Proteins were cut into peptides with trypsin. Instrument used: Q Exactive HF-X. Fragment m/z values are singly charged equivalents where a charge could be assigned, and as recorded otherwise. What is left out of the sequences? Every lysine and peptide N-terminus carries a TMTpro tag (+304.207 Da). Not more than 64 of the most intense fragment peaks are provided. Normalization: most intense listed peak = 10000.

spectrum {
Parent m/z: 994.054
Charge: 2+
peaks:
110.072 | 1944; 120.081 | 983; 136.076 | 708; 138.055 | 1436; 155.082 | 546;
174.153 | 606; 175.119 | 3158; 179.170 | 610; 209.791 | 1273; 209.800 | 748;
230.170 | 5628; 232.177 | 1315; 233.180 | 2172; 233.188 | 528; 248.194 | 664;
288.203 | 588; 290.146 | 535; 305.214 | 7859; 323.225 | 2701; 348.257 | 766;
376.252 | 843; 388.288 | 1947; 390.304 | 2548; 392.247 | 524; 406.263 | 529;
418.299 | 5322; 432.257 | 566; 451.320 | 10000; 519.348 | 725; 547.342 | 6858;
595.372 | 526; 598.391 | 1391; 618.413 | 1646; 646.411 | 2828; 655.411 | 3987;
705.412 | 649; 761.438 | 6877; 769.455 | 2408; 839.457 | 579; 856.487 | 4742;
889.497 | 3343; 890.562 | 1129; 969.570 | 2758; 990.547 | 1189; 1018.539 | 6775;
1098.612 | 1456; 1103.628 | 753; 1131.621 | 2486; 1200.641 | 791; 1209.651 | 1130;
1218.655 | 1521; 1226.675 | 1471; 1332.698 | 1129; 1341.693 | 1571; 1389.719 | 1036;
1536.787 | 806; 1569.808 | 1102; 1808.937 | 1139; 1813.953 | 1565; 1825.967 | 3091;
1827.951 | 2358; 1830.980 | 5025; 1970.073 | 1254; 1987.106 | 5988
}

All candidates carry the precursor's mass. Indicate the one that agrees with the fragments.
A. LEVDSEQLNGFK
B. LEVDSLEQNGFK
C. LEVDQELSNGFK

Choose C, LEVDQELSNGFK.

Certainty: high, 99%
Explained peaks: 120.081 immonium F | 305.214 whole tag | 390.304 a1 | 418.299 b1 | 451.320 y1 | 519.348 a2 | 547.342 b2 | 598.391 y2 | 618.413 a3 | 646.411 b3 | 655.411 y3 | 761.438 b4 | 769.455 y4 | 839.457 y5-NH3 | 856.487 y5 | 889.497 b5 | 969.570 y6 | 990.547 a6 | 1018.539 b6 | 1098.612 y7 | 1103.628 a7 | 1131.621 b7 | 1200.641 b8-H2O | 1209.651 y8-NH3 | 1218.655 b8 | 1226.675 y8 | 1332.698 b9 | 1341.693 y9 | 1389.719 b10 | 1536.787 b11 | 1569.808 y11 | 1987.106 parent